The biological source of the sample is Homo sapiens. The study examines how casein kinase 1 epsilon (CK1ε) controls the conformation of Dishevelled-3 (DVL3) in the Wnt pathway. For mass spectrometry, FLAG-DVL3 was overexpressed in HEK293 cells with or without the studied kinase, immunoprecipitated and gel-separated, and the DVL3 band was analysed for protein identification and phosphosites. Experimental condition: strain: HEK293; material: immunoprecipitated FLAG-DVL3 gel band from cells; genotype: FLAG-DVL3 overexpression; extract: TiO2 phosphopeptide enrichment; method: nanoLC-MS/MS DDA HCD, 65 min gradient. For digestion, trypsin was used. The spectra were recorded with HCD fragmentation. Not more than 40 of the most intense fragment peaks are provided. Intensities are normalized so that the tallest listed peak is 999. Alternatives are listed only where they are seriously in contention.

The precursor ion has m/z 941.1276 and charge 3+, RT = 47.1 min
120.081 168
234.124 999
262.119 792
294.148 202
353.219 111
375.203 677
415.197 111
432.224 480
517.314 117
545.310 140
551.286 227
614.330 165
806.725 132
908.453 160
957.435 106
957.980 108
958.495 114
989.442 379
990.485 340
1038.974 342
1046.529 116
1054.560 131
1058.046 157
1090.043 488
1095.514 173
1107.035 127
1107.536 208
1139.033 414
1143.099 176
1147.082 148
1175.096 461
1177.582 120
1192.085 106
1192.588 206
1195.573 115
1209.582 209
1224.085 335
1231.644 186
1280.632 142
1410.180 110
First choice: NFLGISIVGQS(ph)NERGDGGIYIGSIM(ox)K
Reliability: 0.90
Mods: phosphorylation on S11 and oxidation on M25 | Theoretical neutral mass: 2820.3517 Da | Bonds covered: 10 of 25 | Peptide ends: one end was not made by the enzyme | Residues the ladder does not order: N1-F2, G9-D16, G17-I21, G22-I24, M25-K26
Explained peaks: 120.08 imm(F) | 234.12 a2 | 262.12 b2 | 294.15 y2 | 375.20 b3 | 415.20 b4-17 | 432.22 b4 | 517.31 a5 | 545.31 b5 | 551.29 y5 | 614.33 b6-18 | 957.44 y18-64^2 | 989.44 y18^2 | 1038.97 y19^2 | 1046.53 y20-98^2 | 1054.56 y10 | 1090.04 y21-98^2 | 1095.51 y20^2 | 1107.04 y21-64^2 | 1107.54 y21-64^2 13C | 1139.03 y21^2 | 1175.10 y23-98^2 | 1192.09 y23-64^2 | 1192.59 y23-64^2 13C | 1195.57 y22^2 | 1209.58 y12-17 | 1224.09 y23^2 | 1231.64 y24-98^2 | 1280.63 y24^2